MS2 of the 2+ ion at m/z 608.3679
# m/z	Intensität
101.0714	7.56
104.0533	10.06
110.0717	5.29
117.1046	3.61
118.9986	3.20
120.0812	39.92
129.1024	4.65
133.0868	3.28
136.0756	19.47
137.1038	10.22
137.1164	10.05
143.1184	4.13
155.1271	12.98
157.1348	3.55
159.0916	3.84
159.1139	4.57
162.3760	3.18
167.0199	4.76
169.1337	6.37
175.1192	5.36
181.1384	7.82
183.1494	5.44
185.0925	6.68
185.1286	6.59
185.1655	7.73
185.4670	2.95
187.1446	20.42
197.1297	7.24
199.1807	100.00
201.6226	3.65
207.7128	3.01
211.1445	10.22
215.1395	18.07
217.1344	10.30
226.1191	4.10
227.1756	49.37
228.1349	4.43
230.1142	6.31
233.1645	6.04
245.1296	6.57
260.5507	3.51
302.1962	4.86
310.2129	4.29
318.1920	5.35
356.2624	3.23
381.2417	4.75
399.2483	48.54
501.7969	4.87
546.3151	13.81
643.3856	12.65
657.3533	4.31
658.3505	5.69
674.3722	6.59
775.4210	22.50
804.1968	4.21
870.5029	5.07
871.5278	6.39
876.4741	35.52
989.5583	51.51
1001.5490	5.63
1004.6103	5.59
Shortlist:
#1 LLLTTQFPFK[Label:13C(6)15N(2)]: near certain
Precursor mass error: +4.8 ppm | Bond coverage: 8 of 9 | From protein: Origin recognition complex subunit 3 (ORC3, Q9UBD5) | Residues whose order the peaks leave open: none
What each peak is: y1 +K[Label:13C(6)15N(2)] (155.1271), y2 +F (302.1962), y3 +P (399.2483), y4 +F (546.3151), y5 +Q (674.3722), y6 +T (775.4210), y7 +T (876.4741), y8 +L (989.5583), b2 +LL (227.1756), y1-H2O (137.1164), y5-NH3 (657.3533), a2 (199.1807), int(LT-CO) (187.1446), int(LT-H2O) (197.1297), int(LT) (215.1395), int(FP-CO) (217.1344), int(TQ) (230.1142), int(FP) (245.1296), Q immonium (101.0714), F immonium (120.0812)

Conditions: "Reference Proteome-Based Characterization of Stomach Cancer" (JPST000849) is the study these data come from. The biological material was derived from Homo sapiens. Recorded for this sample: strain: SNU-1; material: cells; health: stomach cancer; fraction: fraction 7. enzyme=trypsin. Tandem mass spectra were obtained on Q Exactive by means of HCD fragmentation.